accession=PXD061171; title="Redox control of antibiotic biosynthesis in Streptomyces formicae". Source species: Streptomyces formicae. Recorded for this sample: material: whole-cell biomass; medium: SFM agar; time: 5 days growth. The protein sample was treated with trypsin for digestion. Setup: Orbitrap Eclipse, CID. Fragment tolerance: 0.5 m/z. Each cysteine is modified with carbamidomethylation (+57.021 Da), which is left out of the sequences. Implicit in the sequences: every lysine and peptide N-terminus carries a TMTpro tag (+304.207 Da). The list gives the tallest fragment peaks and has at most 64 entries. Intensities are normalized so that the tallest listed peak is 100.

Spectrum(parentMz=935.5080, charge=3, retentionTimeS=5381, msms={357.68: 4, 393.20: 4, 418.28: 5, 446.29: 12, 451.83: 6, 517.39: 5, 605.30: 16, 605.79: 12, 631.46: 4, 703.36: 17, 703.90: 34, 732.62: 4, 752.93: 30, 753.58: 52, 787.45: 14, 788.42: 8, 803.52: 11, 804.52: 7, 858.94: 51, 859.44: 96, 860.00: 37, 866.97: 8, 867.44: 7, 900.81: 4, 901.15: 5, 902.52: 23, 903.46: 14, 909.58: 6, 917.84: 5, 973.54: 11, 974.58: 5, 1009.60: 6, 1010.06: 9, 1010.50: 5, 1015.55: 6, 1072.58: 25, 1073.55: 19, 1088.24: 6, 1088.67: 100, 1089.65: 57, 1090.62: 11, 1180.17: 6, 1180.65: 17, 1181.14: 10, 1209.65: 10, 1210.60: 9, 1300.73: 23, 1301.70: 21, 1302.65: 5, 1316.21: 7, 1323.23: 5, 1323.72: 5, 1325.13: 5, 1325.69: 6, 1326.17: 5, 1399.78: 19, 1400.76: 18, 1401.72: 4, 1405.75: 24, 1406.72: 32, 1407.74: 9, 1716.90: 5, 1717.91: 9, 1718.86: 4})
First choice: LVNTAVADPDVPVHGIDLLDAAER (confident)
Elemental formula: C117[13C]7H203N31[15N]2O40
Intensity explained: 61%
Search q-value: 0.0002
Protein match: Siderophore biosynthesis non-ribosomal peptide synthetase modules (KY5_0291, A0A291Q0P4)
Position in protein: 426-449
Taxon: Streptomyces formicae
Annotation:
b1: 418.28
y4: 446.29
b2: 517.39
b3: 631.46
y13 2+: 703.36
b4: 732.62
y14 2+: 752.93
y7: 787.45
y7 isotope: 788.42
b5: 803.52
b5 isotope: 804.52
y16 2+: 859.44
b14 2+: 866.97
y8: 902.52
y8 isotope: 903.46
b7: 973.54
b7 isotope: 974.58
b17 2+: 1009.60
y9: 1015.55
y10: 1072.58
y10 isotope: 1073.55
b8: 1088.67
b8 isotope: 1089.65
b20 2+: 1180.17
y11: 1209.65
y11 isotope: 1210.60
b10: 1300.73
b10 isotope: 1301.70
b11: 1399.78
b11 isotope: 1400.76
y13: 1405.75
y16: 1716.90